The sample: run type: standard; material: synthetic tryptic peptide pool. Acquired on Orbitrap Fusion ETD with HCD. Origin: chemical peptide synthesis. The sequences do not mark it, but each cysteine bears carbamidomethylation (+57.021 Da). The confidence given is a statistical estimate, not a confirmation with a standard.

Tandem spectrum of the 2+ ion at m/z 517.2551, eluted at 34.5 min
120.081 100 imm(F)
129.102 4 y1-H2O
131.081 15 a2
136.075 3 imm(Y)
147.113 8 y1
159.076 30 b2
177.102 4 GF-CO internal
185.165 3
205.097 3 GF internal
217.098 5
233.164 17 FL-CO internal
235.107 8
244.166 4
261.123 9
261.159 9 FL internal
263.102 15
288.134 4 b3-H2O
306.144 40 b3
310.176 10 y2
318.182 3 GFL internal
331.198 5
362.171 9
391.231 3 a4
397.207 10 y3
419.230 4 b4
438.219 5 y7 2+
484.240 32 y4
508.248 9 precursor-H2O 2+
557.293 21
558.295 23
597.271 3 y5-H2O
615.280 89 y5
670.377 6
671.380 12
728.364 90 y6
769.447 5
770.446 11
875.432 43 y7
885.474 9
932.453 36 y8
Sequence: TGFLMSSYK (99%)
Chemical formula: C47H72N10O14S | Precursor mass error: +0.6 ppm | Explained intensity: 80% | Bond coverage: 8 of 8 | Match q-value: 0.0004 | Observed mass: 1032.496 Da